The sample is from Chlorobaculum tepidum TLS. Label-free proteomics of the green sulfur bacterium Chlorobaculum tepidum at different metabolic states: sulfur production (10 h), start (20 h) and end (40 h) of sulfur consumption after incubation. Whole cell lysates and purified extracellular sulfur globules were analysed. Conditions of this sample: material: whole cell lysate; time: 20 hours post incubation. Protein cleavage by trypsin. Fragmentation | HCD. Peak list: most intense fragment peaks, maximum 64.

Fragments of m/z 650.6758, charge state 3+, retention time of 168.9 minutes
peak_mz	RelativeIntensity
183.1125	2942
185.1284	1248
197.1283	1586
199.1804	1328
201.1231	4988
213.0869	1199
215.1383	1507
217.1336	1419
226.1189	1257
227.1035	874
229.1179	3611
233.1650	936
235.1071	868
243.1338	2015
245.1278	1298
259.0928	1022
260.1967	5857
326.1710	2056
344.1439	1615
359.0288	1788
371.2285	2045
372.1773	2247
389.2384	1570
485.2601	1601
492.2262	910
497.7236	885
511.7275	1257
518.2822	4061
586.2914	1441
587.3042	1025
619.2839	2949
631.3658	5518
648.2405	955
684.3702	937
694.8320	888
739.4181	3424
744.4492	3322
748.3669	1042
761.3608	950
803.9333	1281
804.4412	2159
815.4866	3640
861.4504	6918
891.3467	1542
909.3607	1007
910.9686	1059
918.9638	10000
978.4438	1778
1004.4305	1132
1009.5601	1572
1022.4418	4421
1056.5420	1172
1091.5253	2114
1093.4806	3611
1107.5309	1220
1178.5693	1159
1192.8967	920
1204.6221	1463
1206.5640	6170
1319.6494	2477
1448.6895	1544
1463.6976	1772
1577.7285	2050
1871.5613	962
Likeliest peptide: IDDEYRETLALIEELK (0.99)
Modified residues: none; Formula: C86H140N20O31; Calculated monoisotopic mass: 1948.9993 Da; Matched intensity: 63%; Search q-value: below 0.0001; Source protein: DNA gyrase subunit A (gyrA, Q8KG27); Location: 438-453; Organism: Chlorobaculum tepidum; Precursor neutral mass: 1949.006 Da
Fragment assignments:
| m/z | ion |
|---|---|
| 185.13 | internal-LA |
| 197.13 | internal-TL-18 |
| 201.12 | a2 |
| 215.14 | internal-TL |
| 229.12 | b2 |
| 243.13 | internal-IE |
| 259.09 | internal-EE |
| 260.20 | y2 |
| 344.14 | b3 |
| 371.23 | y3-18 |
| 372.18 | internal-IEE |
| 389.24 | y3 |
| 485.26 | internal-LIEE |
| 511.73 | b8^2+ |
| 518.28 | y4 |
| 631.37 | y5 |
| 739.42 | y12^2+ |
| 744.45 | y6 |
| 803.93 | y13^2+ |
| 804.44 | y13^2+ M+1 |
| 815.49 | y7 |
| 861.45 | y14^2+ |
| 918.96 | y15^2+ |
| 1004.43 | b8-18 |
| 1022.44 | b8 |
| 1178.57 | a10 |
| 1206.56 | b10 |
| 1319.65 | b11 |